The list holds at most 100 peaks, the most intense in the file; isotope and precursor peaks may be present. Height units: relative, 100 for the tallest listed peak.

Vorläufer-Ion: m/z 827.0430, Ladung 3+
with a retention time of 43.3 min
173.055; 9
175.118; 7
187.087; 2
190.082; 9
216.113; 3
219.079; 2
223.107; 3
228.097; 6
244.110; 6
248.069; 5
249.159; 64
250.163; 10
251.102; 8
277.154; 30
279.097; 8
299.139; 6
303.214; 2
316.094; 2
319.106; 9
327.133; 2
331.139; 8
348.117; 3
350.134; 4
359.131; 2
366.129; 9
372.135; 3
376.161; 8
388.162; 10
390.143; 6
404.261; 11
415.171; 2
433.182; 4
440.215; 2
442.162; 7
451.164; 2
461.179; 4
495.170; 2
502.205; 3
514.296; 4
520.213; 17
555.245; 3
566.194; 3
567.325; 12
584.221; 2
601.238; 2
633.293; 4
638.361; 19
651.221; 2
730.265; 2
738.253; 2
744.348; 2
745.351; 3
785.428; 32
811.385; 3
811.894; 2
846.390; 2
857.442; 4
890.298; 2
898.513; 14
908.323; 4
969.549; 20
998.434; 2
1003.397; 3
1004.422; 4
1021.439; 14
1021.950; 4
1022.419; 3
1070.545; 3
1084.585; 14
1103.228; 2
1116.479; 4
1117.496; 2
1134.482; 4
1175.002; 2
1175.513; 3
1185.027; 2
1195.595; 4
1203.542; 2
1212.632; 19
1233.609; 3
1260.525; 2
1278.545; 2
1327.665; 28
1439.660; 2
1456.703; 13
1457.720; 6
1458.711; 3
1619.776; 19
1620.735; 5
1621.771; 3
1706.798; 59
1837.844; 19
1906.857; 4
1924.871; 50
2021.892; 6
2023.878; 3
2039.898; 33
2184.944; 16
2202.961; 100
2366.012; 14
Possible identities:
* LYYDSMSYEDQDALFAYTKR, probability 99%
Modifications: none; Theoretical neutral mass: 2478.1049 Da; Precursor mass error: +0.9 ppm; Cleavages seen: 19 of 19
Explained peaks: 175.118 (y1), 219.079 (int(SM)), 223.107 (int(SY-28)), 249.159 (a2), 250.163 (a2 13C), 251.102 (int(SY)), 277.154 (b2), 279.097 (int(YD)), 299.139 (int(YY-28)), 303.214 (y2), 327.133 (int(YY)), 348.117 (int(YDS-18)), 366.129 (int(YDS)), 404.261 (y3), 440.215 (b3), 442.162 (int(YYD)), 495.170 (int(SYED)), 555.245 (b4), 567.325 (y4), 638.361 (y5), 785.428 (y6), 898.513 (y7), 969.549 (y8), 1084.585 (y9), 1175.002 (y19-17(2+)), 1175.513 (y19-17(2+) 13C), 1212.632 (y10), 1327.665 (y11), 1456.703 (y12), 1619.776 (y13), 1706.798 (y14), 1837.844 (y15), 1906.857 (y16-18), 1924.871 (y16), 2021.892 (y17-18), 2039.898 (y17), 2184.944 (y18-18), 2202.961 (y18), 2366.012 (y19)

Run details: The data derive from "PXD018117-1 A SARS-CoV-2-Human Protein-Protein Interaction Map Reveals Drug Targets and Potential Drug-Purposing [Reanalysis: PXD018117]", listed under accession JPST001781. Tagged SARS-CoV-2 proteins expressed in human cells, affinity purified with interacting host proteins, digested and analysed by LC-MS/MS on a Q Exactive Plus; results processed with MaxQuant. For digestion, trypsin was used. Mass spectrometer used: Q Exactive Plus.